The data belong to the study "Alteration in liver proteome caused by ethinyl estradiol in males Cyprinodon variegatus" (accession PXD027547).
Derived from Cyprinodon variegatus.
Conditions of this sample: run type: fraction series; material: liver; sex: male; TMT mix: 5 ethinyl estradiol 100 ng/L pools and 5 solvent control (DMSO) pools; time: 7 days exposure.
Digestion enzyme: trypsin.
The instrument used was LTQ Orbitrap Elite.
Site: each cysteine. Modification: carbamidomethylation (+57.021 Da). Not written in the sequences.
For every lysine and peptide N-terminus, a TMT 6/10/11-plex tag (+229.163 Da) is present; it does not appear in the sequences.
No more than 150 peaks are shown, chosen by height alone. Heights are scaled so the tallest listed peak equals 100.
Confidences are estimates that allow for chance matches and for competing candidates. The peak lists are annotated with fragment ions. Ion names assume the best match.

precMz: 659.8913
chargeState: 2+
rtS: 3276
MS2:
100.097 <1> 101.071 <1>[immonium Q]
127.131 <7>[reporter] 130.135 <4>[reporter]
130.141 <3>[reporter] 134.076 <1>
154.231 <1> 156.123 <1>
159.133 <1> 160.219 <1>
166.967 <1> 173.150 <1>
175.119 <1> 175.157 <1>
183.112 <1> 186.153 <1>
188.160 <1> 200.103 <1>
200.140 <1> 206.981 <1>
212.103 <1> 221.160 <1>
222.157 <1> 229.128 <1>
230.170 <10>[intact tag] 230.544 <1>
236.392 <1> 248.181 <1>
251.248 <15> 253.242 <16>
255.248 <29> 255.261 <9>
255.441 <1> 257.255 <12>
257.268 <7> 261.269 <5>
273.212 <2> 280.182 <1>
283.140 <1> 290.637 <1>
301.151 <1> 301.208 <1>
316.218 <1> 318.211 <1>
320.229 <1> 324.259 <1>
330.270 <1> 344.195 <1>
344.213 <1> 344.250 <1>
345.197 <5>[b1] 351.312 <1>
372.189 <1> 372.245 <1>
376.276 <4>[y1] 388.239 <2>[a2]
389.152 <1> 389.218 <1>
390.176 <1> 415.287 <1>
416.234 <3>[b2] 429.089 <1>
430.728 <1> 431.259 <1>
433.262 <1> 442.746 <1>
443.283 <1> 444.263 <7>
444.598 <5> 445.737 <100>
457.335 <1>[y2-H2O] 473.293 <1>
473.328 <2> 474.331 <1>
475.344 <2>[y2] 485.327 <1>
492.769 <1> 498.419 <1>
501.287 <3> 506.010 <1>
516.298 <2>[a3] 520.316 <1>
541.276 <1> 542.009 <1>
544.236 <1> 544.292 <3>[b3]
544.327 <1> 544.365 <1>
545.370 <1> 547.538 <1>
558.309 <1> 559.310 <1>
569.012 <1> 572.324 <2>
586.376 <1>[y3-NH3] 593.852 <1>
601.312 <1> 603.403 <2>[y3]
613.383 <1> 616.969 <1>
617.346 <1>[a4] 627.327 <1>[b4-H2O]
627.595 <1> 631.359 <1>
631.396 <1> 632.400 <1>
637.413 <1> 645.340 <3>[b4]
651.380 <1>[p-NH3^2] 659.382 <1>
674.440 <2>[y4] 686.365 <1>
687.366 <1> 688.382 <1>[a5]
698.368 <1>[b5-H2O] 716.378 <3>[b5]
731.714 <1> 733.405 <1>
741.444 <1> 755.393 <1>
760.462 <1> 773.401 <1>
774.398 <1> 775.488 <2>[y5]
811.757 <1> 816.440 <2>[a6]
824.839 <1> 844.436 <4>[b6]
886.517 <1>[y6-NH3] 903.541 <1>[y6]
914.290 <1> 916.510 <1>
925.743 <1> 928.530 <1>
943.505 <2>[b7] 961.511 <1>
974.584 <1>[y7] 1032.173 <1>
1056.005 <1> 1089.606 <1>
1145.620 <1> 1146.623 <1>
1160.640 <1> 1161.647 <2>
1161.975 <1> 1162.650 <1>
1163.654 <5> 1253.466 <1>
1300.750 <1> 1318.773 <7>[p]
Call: DAQTAQVK
Conf.: 90%
Monoisotopic mass: 1317.7658 Da
Intensity explained: 23%
Neutral mass: 1317.768 Da
Stretches of unproven order: none